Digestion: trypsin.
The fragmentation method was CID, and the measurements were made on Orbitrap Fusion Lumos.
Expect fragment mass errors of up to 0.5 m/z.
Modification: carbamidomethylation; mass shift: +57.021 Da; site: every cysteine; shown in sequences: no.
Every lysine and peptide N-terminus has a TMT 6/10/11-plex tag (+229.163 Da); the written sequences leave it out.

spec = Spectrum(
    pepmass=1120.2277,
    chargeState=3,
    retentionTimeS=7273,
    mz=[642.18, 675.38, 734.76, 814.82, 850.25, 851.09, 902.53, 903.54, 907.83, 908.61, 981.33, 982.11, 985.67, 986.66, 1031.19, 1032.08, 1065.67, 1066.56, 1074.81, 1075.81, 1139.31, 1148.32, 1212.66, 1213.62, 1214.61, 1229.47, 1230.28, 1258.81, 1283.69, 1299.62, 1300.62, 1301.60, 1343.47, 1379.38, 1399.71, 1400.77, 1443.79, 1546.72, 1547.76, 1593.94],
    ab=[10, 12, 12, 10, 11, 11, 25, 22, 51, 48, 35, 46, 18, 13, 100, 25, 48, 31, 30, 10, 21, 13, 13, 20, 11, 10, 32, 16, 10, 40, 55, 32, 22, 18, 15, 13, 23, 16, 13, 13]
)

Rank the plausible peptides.
EKTPAPAEGQCADFVSFYGGLAETAQR
Certainty: 99%

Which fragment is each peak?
{"b8^2": 642.18, "y6": 675.38, "b10^2": 734.76, "b11^2": 814.82, "b12^2": 850.25, "y9": 902.53, "b13^2": 907.83, "b14^2": 981.33, "b5": 985.67, "b5 isotope": 986.66, "y10": 1065.67, "y10 isotope": 1066.56, "y11": 1212.66, "b18^2": 1229.47, "y12": 1299.62}

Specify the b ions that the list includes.
b5, b8, b10, b11, b12, b13, b14 and b18.